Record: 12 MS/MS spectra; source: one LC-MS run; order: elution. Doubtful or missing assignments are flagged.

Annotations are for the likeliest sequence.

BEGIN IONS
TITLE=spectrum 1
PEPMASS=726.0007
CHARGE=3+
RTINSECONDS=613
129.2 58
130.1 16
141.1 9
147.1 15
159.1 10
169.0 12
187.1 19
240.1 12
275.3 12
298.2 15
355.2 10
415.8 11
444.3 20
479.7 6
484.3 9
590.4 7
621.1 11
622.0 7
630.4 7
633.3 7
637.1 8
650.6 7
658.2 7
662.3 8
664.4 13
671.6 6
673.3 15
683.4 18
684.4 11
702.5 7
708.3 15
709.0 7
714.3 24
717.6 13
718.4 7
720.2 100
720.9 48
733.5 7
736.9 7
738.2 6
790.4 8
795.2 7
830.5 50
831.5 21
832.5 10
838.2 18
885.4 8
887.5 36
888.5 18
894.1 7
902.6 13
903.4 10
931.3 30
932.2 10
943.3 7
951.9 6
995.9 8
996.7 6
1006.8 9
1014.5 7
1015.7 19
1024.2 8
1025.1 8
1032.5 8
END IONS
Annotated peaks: 147.1 (y(1)); 275.3 (y(2)); 590.4 (y(4)); 790.4 (y(6)); 887.5 (y(7)); 444.3 (y(7)++); 673.3 (y(11)++); 736.9 (y(12)++); 838.2 (y(14)++); 902.6 (y(15)++); 931.3 (y(16)++); 621.1 (y(16)+++); 995.9 (y(17)++); 1024.2 (y(18)++); 187.1 (b(2)); 1032.5 (b(10)); 129.2 (y(1)-H2O); 298.2 (b(3)-H2O); 355.2 (b(4)-H2O); 484.3 (b(5)-H2O); 885.4 (b(9)-H2O); 1014.5 (b(10)-H2O); 1015.7 (y(8) or b(18)++); 720.2 (prec-H2O+++); 888.5 (y(7) iso1)
Candidate peptides:
- EGEGESDKAEEKPAEE(cam)EKK [very low, 25%]
- EGEGESDKAEEKPAEEE(cam)KK [very low, 25%]
- EGEGESDKAEE(cam)KPAEEEKK [very low, 5%]
- EGEGESDKAEEKPAE(cam)EEKK [very low, 5%]
Too few site-determining ions to place the modification firmly.
Observed mass: 2174.980 Da

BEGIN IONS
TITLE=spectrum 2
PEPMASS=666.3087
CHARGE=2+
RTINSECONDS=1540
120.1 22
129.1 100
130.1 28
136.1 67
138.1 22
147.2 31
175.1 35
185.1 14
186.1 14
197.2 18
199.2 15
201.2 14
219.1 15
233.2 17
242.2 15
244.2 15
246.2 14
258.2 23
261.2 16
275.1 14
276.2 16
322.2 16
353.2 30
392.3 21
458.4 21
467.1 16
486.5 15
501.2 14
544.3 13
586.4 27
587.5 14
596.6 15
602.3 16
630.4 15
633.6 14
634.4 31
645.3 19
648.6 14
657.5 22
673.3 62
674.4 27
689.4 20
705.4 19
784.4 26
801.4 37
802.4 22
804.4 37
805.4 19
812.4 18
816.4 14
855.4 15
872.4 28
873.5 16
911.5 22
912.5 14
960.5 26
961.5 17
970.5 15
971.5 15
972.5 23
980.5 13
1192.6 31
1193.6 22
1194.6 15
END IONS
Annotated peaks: 147.2 (y(1)); 246.2 (y(2)); 804.4 (y(6)); 971.5 (b(7)); 129.1 (y(1)-H2O); 805.4 (y(6) iso1)
Candidate peptides:
- HM(ox)ELWEENVK isolated at M+1 [low, 45%]
Observed mass: 1330.603 Da (M+1 peak)

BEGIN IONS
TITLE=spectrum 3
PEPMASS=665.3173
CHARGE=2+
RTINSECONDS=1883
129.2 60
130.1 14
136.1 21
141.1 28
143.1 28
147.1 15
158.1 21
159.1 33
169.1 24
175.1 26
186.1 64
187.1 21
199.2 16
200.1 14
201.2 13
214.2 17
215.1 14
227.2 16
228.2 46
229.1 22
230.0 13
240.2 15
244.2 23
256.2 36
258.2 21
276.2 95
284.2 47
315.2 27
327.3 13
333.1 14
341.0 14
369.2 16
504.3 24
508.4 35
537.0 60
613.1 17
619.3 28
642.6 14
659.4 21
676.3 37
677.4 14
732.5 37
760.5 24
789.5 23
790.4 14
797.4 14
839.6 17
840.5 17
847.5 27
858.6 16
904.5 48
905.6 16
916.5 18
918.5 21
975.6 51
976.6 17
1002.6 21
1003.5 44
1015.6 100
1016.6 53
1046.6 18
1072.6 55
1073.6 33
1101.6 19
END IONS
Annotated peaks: 175.1 (y(1)); 276.2 (y(2)); 504.3 (y(4)); 676.3 (y(5)); 789.5 (y(6)); 904.5 (y(7)); 975.6 (y(8)); 1072.6 (y(9)); 537.0 (y(9)++); 129.2 (b(2)); 258.2 (b(3)); 659.4 (y(5)-NH3); 240.2 (b(3)-H2O); 327.3 (a(4)); 677.4 (y(5) iso1); 790.4 (y(6) iso1); 905.6 (y(7) iso1); 976.6 (y(8) iso1); 1073.6 (y(9) iso1)
Candidate peptides:
- AGEPADID(cam)IDTR [very low, 30%]
- (cam)-AGEPADIDIDTR [very low, 25%]
- AGEPAD(cam)IDIDTR [very low, 15%]
Too few site-determining ions to place the modification firmly.
Observed mass: 1328.620 Da

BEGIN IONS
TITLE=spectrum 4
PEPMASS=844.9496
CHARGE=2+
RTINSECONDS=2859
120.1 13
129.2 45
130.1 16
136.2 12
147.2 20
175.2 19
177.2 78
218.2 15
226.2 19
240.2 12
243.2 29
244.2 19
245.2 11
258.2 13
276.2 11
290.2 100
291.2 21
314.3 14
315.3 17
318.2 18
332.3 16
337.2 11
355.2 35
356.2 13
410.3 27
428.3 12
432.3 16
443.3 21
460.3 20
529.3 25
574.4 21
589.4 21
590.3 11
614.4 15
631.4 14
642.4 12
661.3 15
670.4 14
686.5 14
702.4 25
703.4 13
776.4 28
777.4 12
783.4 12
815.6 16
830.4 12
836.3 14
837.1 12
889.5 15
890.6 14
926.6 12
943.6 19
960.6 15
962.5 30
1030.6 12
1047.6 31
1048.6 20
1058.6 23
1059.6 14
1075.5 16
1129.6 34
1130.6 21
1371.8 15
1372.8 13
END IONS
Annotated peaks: 147.2 (y(1)); 218.2 (y(2)); 332.3 (y(3)); 460.3 (y(4)); 589.4 (y(5)); 702.4 (y(6)); 815.6 (y(7)); 943.6 (y(8)); 1058.6 (y(9)); 1129.6 (y(10)); 1371.8 (y(12)); 686.5 (y(12)++); 318.2 (b(2)); 432.3 (b(3)); 631.4 (b(5)); 129.2 (y(1)-H2O); 314.3 (y(3)-H2O); 315.3 (y(3)-NH3); 443.3 (y(4)-NH3); 926.6 (y(8)-NH3); 614.4 (b(5)-NH3); 177.2 (a(1)); 290.2 (a(2)); 836.3 (prec-H2O++); 120.1 (imm F); 703.4 (y(6) iso1); 1059.6 (y(9) iso1); 1130.6 (y(10) iso1); 1372.8 (y(12) iso1)
Candidate peptides:
- (cam)-FLNKADQILEQNAK [moderate, 75%]
Observed mass: 1687.885 Da

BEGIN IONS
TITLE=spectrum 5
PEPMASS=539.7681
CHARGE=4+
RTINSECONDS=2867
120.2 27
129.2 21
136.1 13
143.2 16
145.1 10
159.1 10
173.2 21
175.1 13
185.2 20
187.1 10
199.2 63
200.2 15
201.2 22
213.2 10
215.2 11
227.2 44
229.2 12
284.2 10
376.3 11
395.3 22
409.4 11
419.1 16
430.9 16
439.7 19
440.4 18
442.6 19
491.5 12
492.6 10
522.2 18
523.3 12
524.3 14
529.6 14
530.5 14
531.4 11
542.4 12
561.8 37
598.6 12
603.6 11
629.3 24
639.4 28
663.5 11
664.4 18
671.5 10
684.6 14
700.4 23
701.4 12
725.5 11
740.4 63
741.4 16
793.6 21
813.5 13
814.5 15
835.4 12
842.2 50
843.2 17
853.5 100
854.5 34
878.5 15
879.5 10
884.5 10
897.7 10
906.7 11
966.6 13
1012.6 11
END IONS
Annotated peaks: 175.1 (y(1)); 395.3 (y(3)); 542.4 (y(4)); 629.3 (y(5)); 700.4 (y(6)); 813.5 (y(7)); 884.5 (y(8)); 1012.6 (y(9)); 793.6 (y(13)++); 529.6 (y(13)+++); 842.2 (y(14)++); 561.8 (y(14)+++); 906.7 (y(15)++); 145.1 (b(2)); 524.3 (y(4)-H2O); 663.5 (b(12)-H2O++); 120.2 (imm F); 136.1 (imm Y); 701.4 (y(6) iso1)
Candidate peptides:
- SGTVEPHELH(cam)QALASFGYR [moderate, 70%]
- SGTVEPH(cam)ELHQALASFGYR [very low, 15%]
Too few site-determining ions to place the modification firmly.
From protein: EF-hand domain-containing protein (A0A913WP32)
Residues: 106-124
Taxon: Exaiptasia diaphana
Observed mass: 2155.043 Da

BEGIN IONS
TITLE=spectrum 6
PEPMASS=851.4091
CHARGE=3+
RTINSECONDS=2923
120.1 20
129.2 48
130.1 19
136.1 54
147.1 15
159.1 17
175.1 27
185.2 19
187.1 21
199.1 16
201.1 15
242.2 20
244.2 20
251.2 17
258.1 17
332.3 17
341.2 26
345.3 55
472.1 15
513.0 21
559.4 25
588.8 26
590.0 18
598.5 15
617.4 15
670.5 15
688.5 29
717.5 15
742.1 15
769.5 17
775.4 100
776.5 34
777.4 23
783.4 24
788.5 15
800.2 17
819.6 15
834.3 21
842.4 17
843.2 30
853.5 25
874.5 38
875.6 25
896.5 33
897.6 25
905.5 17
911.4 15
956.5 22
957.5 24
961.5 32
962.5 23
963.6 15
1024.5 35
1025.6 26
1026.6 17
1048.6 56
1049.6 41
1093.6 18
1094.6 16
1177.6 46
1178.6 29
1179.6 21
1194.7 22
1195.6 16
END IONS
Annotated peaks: 175.1 (y(1)); 345.3 (y(3)); 559.4 (y(5)); 775.4 (y(7)); 874.5 (y(8)); 961.5 (y(9)); 1048.6 (y(10)); 1177.6 (y(11)); 201.1 (b(2)); 783.4 (b(7)); 896.5 (b(8)); 1024.5 (b(9)); 513.0 (b(9)++); 341.2 (b(4)-H2O); 1093.6 (b(10)-H2O); 688.5 (y(6) or b(12)++); 136.1 (imm Y); 776.5 (y(7) iso1); 875.6 (y(8) iso1); 962.5 (y(9) iso1); 1025.6 (b(9) iso1); 1049.6 (y(10) iso1); 1178.6 (y(11) iso1)
Candidate peptides:
- ISSAH(cam)TELQSTYESSVSEVDGLR [low, 60%]
- ISSAHTE(cam)LQSTYESSVSEVDGLR [very low, 10%]
Too few site-determining ions to place the modification firmly.
Observed mass: 2551.205 Da

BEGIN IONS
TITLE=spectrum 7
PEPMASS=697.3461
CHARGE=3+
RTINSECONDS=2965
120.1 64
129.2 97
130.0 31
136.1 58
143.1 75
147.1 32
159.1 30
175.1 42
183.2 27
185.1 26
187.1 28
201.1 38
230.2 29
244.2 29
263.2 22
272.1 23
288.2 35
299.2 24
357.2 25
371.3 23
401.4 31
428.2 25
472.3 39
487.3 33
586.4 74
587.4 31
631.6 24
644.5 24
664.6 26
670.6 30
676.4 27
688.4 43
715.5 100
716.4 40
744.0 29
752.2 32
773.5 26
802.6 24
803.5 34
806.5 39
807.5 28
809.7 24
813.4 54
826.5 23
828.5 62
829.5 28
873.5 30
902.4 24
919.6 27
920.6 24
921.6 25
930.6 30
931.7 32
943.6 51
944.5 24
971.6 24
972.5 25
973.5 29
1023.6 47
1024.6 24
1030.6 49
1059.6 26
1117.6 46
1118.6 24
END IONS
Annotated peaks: 175.1 (y(1)); 288.2 (y(2)); 401.4 (y(3)); 201.1 (y(3)++); 472.3 (y(4)); 586.4 (y(5)); 715.5 (y(6)); 828.5 (y(7)); 943.6 (y(8)); 1030.6 (y(9)); 1117.6 (y(10)); 299.2 (b(2)); 428.2 (b(3)); 644.5 (b(5)); 773.5 (b(6)); 902.4 (b(7)); 973.5 (b(8)); 688.4 (b(12)++); 809.7 (b(14)++); 744.0 (b(13)-H2O++); 143.1 (a(1)); 487.3 (b(8)++ or a(4)); 587.4 (y(5) iso1); 716.4 (y(6) iso1); 829.5 (y(7) iso1); 944.5 (y(8) iso1); 1118.6 (y(10) iso1)
Candidate peptides:
- (cam)-LKESEEEASSDLENALIR [low, 50%]
- LK(cam)ESEEEASSDLENALIR [very low, 5%]
Too few site-determining ions to place the modification firmly.
Observed mass: 2089.016 Da

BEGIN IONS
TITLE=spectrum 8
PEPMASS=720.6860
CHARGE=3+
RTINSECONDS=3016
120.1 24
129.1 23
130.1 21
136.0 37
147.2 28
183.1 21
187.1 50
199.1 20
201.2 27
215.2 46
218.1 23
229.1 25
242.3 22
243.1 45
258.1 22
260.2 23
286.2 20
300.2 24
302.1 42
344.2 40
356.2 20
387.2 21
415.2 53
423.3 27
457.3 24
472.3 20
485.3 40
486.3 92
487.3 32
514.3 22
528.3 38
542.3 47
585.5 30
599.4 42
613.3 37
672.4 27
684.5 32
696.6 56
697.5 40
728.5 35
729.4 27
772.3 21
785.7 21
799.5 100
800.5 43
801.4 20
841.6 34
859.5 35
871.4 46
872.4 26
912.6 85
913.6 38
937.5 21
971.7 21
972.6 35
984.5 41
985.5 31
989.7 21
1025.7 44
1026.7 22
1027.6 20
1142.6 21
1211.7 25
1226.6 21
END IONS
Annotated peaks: 147.2 (y(1)); 486.3 (y(4)); 599.4 (y(5)); 300.2 (y(5)++); 728.5 (y(6)); 841.6 (y(7)); 514.3 (y(9)++); 1142.6 (y(10)); 971.7 (y(18)++); 218.1 (b(2)); 772.3 (b(7)); 859.5 (b(8)); 129.1 (y(1)-H2O); 258.1 (y(2)-H2O); 120.1 (imm F); 487.3 (y(4) iso1)
Candidate peptides:
- GC(cam)PRPGFSSADGELELPLEK isolated at M+1 [very high, 99%]
Molecular formula: C93H147N25O32S
Theoretical neutral mass: 2158.0365 Da
From protein: C2 domain-containing protein (A0A913YG55)
Residues: 640-659
Taxon: Exaiptasia diaphana
Observed mass: 2159.036 Da (M+1 peak)
Residues whose order the peaks leave open: G1-C2, P3-F7, S9-A10, G12-E13, P17-E19

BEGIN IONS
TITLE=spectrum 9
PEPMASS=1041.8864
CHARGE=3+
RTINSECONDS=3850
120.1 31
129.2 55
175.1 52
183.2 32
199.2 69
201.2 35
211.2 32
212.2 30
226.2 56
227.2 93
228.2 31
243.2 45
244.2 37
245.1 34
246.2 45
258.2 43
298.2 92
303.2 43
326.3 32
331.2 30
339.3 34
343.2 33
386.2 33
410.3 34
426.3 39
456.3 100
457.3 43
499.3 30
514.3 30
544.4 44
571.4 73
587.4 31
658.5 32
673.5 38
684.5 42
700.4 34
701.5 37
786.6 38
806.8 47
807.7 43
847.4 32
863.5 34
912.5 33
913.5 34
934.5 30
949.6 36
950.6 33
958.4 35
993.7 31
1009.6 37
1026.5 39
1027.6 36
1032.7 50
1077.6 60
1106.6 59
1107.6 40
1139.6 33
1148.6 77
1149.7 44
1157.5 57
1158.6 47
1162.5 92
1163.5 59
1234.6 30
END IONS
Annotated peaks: 246.2 (y(2)); 456.3 (y(4)); 587.4 (y(5)); 700.4 (y(6)); 863.5 (y(15)++); 1162.5 (y(21)++); 227.2 (b(2)); 298.2 (b(3)); 199.2 (a(2))
Candidate peptides:
- ILAVENC(cam)PQIASTLPNEDKESLLMPIVK isolated at M+1 [moderate, 80%]
Observed mass: 3122.637 Da (M+1 peak)

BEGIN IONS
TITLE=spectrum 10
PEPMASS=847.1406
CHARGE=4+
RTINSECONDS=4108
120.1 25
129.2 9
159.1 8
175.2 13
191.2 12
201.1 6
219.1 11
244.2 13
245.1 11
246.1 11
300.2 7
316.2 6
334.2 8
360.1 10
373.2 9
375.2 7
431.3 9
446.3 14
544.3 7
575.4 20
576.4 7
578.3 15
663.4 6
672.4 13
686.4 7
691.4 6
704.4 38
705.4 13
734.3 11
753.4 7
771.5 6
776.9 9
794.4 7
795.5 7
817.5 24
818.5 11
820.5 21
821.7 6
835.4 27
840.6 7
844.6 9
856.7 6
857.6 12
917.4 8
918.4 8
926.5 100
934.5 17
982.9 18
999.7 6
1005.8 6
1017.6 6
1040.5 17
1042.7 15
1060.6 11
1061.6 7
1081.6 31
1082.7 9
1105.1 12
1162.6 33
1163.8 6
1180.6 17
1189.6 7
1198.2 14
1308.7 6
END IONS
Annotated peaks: 175.2 (y(1)); 246.1 (y(2)); 375.2 (y(3)); 446.3 (y(4)); 575.4 (y(5)); 704.4 (y(6)); 817.5 (y(7)); 1060.6 (y(9)); 1189.6 (y(10)); 129.2 (b(1)); 244.2 (b(2)); 373.2 (b(3)); 857.6 (b(14)++); 1042.7 (b(17)++); 686.4 (y(6)-H2O); 820.5 (b(7)-NH3); 544.3 (a(5)); 672.4 (a(6)); 576.4 (y(5) iso1); 705.4 (y(6) iso1); 818.5 (y(7) iso1); 1061.6 (y(9) iso1)
Candidate peptides:
- (cam)-ADEAQQHYDEINNKLQELENELEEAEAR [moderate, 70%]
Observed mass: 3384.533 Da

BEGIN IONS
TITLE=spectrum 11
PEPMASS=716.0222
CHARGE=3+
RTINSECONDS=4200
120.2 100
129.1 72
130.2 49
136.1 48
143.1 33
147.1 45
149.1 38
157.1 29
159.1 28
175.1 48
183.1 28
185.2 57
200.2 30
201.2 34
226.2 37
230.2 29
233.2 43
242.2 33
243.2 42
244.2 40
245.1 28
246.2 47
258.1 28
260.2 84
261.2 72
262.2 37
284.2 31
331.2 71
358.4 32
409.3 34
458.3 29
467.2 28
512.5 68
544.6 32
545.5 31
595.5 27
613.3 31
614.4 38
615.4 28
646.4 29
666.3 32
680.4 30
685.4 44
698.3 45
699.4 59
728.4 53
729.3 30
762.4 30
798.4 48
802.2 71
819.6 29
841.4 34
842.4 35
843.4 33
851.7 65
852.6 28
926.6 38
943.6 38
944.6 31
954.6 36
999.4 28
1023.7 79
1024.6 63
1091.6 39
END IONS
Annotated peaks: 147.1 (y(1)); 262.2 (y(2)); 409.3 (y(3)); 613.3 (y(5)); 841.4 (y(7)); 954.6 (y(8)); 1091.6 (y(9)); 802.2 (y(13)++); 851.7 (y(14)++); 943.6 (y(16)++); 260.2 (b(2)); 331.2 (b(3)); 129.1 (y(1)-H2O); 728.4 (y(6) or y(12)++); 120.2 (imm F); 136.1 (imm Y)
Candidate peptides:
- MQAIVFSNYHLIDGFFDK isolated at M+1 [very high, 99%]
Molecular formula: C101H145N23O27S
Theoretical neutral mass: 2144.0401 Da
From protein: Golgi apparatus protein 1 (A0A913YS66)
Residues: 218-235
Taxon: Exaiptasia diaphana
Observed mass: 2145.045 Da (M+1 peak)
Residues whose order the peaks leave open: M1-Q2, F6-Y9, I12-D13, G14-F15

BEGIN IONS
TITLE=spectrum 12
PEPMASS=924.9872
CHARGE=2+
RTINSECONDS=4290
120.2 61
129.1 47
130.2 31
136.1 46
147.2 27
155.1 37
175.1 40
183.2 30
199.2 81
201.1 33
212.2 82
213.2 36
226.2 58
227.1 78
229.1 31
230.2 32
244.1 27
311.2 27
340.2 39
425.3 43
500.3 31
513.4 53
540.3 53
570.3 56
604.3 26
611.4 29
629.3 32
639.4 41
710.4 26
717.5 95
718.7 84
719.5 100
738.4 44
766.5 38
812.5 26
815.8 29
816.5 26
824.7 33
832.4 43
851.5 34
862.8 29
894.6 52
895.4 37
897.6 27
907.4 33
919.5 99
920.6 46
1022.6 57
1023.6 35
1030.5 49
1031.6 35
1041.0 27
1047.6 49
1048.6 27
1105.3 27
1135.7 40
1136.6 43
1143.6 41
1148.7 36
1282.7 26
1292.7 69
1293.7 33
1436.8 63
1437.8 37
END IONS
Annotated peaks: 175.1 (y(1)); 425.3 (y(3)); 540.3 (y(4)); 766.5 (y(6)); 894.6 (y(7)); 1022.6 (y(8)); 1135.7 (y(9)); 1282.7 (y(10)); 1436.8 (y(12)); 824.7 (y(14)++); 201.1 (b(2)); 244.1 (y(2)-H2O); 815.8 (y(14)-H2O++); 183.2 (b(2)-H2O); 120.2 (imm F); 136.1 (imm Y); 895.4 (y(7) iso1); 1023.6 (y(8) iso1); 1437.8 (y(12) iso1)
Candidate peptides:
- ISPNPGFLQQLIDYSR isolated at M+1 [very high, 99%]
Molecular formula: C84H130N22O25
Theoretical neutral mass: 1846.9577 Da
From protein: Dual specificity protein phosphatase (A0A913WVX9)
Residues: 177-192
Taxon: Exaiptasia diaphana
Observed mass: 1847.960 Da (M+1 peak)
Residues whose order the peaks leave open: I1-S2, P3-N4, P5-G6, Y14-S15

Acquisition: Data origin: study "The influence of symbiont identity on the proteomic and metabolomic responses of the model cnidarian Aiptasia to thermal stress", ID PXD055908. Sample from Exaiptasia diaphana. The sample: material: host tissue fraction (symbionts removed). The protein sample was treated with trypsin for digestion. Spectra from Orbitrap Fusion Lumos, fragmentation method HCD. Low-resolution MS/MS; allow 0.5 m/z on fragment masses.